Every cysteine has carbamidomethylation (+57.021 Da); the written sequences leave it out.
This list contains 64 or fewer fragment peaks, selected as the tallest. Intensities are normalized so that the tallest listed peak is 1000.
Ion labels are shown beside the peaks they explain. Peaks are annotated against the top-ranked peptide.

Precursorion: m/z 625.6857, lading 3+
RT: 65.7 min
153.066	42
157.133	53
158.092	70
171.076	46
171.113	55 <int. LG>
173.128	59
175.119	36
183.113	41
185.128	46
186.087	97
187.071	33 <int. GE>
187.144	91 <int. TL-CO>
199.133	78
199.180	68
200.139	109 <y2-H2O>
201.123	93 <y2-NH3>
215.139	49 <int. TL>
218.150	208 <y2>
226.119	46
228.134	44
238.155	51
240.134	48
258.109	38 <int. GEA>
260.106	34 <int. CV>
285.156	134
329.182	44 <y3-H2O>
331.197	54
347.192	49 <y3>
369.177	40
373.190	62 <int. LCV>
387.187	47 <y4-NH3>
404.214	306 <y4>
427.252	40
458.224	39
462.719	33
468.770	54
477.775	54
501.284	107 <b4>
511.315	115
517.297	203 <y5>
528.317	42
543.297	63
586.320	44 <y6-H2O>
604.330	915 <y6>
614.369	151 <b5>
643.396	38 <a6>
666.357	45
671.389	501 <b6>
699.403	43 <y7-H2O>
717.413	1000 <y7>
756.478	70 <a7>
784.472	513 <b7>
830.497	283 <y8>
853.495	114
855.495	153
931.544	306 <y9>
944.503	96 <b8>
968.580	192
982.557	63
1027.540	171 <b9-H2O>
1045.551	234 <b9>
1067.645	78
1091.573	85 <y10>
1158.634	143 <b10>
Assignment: KLCVLGLCTLISLGEAK
Chance of being right: 0.99
Precursor mass error: -0.9 ppm
Taxon: Drosophila melanogaster
Observed mass: 1874.035 Da
Residues whose order the peaks leave open: K1-V4, A16-K17

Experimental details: Biological source: Drosophila melanogaster. Sample details: material: ovary; genotype: transgenic Zucchini-TurboID; treatment: bait: Zucchini-TurboID; extract: streptavidin-enriched biotinylated peptides. The protease here was trypsin. Instrument: Orbitrap Eclipse, HCD.